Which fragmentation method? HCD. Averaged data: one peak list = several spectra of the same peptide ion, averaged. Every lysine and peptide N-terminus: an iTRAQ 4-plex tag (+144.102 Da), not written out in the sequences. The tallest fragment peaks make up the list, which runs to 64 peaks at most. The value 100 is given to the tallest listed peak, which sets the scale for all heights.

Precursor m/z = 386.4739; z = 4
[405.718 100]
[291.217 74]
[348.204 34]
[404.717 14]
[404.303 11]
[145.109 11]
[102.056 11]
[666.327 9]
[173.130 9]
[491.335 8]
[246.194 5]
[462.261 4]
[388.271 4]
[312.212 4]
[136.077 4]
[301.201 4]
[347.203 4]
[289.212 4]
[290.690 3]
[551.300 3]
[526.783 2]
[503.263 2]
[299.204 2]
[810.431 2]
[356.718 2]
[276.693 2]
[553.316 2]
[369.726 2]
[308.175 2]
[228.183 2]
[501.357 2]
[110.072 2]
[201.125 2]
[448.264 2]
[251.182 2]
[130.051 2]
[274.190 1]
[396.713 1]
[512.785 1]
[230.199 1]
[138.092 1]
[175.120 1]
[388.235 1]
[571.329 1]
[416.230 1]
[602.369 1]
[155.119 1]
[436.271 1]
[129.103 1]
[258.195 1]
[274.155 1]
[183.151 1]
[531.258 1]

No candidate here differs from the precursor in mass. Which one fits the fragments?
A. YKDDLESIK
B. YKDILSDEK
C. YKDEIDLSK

(A)

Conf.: 99%
Fragment ions:
  102.056 Imm-E
  136.077 Imm-Y
  145.109 whole tag
  173.130 internal SI-CO
  201.125 internal SI
  274.190 y1-NH3
  290.690 b2^2+
  291.217 y1
  308.175 b1
  348.204 b3^2+
  388.235 internal KD
  396.713 b4-H2O^2+
  404.303 y2
  405.718 b4^2+
  462.261 b5^2+
  491.335 y3
  503.263 internal KDD
  526.783 b6^2+
  602.369 y4-H2O
  810.431 b4